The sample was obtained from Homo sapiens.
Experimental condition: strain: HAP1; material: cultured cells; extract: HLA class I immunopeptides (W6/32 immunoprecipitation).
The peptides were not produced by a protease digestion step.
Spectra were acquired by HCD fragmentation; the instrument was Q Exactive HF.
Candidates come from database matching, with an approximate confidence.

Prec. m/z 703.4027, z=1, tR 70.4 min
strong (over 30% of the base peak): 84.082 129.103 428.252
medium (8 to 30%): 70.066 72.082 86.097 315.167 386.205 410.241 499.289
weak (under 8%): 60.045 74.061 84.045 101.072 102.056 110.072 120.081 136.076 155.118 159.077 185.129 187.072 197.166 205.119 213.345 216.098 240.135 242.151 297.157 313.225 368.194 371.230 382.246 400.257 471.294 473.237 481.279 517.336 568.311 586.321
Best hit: GEKIASV 50%; else GEKAISV 40%
The fragments do not clearly separate these candidates.
Annotation under the best match:
mz,ion
205.12,y2
517.34,y5
187.07,b2
315.17,b3
428.25,b4
499.29,b5
586.32,b6
371.23,y4-H2O
410.24,b4-H2O
481.28,b5-H2O
568.31,b6-H2O
159.08,a2
400.26,a4
471.29,a5
313.23,KIA internal
60.05,Imm-S
72.08,Imm-V
84.05,Imm-E-H2O
84.08,Imm-K-NH3
86.10,Imm-L/I
102.06,Imm-E